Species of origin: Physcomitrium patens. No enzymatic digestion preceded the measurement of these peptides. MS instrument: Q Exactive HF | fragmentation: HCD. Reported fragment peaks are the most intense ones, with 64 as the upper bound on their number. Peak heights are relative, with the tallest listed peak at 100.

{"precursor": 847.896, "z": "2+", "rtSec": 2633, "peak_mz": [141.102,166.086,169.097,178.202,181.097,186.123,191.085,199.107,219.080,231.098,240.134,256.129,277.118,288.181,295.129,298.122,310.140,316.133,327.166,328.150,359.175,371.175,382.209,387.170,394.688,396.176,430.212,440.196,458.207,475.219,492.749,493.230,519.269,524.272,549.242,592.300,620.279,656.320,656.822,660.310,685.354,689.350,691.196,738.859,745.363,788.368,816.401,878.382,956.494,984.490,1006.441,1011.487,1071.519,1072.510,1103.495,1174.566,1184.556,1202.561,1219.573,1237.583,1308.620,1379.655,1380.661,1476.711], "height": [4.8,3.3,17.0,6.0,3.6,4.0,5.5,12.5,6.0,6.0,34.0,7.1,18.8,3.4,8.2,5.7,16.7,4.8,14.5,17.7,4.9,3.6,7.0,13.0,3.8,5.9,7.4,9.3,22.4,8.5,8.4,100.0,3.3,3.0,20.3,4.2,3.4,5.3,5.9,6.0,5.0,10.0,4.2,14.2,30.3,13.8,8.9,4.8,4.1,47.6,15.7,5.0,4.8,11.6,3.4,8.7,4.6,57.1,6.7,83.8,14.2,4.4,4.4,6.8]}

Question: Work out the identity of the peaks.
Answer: y1 at 166.086, y2 at 295.129, y3 at 396.176, y4 at 493.230, y5 at 592.300, y6 at 689.350, y9 at 1011.487, y11 at 1237.583, y12 at 1308.620, y13 at 1379.655, y14 at 1476.711, y14²⁺ at 738.859, b2 at 219.080, b3 at 316.133, b4 at 387.170, b5 at 458.207, b9 at 878.382, b10 at 1006.441, b11 at 1103.495, b12 at 1202.561, y2-H2O at 277.118, y4-H2O at 475.219, y11-H2O at 1219.573, b3-H2O at 298.122, b5-H2O at 440.196, b12-H2O at 1184.556, a2 at 191.085, a4 at 359.175, a5 at 430.212, a12 at 1174.566, int. PA-CO at 141.102, int. PA at 169.097, int. PT-H2O at 181.097, int. PT at 199.107, int. TE at 231.098, int. PAA at 240.134, int. SPA at 256.129, int. PTE-H2O at 310.140, int. SPAA at 327.166, int. PTE at 328.150, int. PVPTE at 524.272, int. PEGHQ at 549.242, y13 iso1 at 1380.661

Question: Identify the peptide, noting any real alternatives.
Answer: {"MSPAAPEGHQPVPTEF": "99%"}

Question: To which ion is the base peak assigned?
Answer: The peak at m/z 493.230 is y4: the last 4 residues (PTEF), charge 1+.